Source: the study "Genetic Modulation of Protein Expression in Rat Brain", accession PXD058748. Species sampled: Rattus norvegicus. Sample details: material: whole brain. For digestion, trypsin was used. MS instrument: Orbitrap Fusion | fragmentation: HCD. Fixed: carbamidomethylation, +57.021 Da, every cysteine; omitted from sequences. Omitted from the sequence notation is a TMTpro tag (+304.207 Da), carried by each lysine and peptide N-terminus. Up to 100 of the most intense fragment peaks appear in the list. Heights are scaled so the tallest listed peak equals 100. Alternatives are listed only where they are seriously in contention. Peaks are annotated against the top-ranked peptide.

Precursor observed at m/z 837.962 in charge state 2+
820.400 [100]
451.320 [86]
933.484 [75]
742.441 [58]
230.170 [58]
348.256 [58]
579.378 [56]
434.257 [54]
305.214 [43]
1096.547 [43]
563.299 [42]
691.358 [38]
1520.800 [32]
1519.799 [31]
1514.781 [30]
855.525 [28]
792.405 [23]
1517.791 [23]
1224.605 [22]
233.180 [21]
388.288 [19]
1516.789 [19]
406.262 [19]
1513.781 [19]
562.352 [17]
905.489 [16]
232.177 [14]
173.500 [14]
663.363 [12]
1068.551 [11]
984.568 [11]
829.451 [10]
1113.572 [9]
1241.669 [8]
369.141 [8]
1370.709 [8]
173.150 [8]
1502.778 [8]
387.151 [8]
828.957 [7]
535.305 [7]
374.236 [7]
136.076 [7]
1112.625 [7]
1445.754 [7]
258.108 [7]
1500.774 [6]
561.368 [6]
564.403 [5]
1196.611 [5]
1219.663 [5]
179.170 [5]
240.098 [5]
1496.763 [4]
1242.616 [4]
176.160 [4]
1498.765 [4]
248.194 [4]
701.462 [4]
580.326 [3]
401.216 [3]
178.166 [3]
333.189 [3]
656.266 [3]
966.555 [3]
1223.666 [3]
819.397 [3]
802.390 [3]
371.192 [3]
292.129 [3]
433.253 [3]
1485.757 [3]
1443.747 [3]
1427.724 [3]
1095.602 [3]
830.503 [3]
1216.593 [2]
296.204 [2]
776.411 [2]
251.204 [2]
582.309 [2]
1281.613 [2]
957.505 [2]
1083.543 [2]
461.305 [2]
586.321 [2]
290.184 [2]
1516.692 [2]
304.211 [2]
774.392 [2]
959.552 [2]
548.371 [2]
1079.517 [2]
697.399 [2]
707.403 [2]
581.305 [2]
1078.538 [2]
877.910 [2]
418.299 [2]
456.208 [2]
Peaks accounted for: 451.320 = y1 +K; 579.378 = y2 +Q; 742.441 = y3 +Y; 855.525 = y4 +L; 984.568 = y5 +E; 1112.625 = y6 +Q; 1241.669 = y7 +E; 434.257 = b1 +E; 563.299 = b2 +E; 691.358 = b3 +Q; 820.400 = b4 +E; 933.484 = b5 +L; 1096.547 = b6 +Y; 1224.605 = b7 +Q; 561.368 = y2-H2O; 562.352 = y2-NH3; 966.555 = y5-H2O; 1095.602 = y6-NH3; 1223.666 = y7-H2O; 802.390 = b4-H2O; 1078.538 = b6-H2O; 1079.517 = b6-NH3; 406.262 = a1; 535.305 = a2; 663.363 = a3; 792.405 = a4; 905.489 = a5; 1068.551 = a6; 1196.611 = a7; 828.957 = parent-H2O²⁺; 829.451 = parent-NH3²⁺; 240.098 = internal-EQ-H2O; 258.108 = internal-EQ; 292.129 = internal-YQ; 369.141 = internal-EQE-H2O; 371.192 = internal-QEL; 387.151 = internal-EQE; 136.076 = imm(Y); 305.214 = cleaved tag
Best candidate: EEQELYQK
Reliability: almost certain
Modifications: only the fixed ones
Intensity explained: 63%
Backbone bonds with an ion: 7 of 7
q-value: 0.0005
Stretches of unproven order: none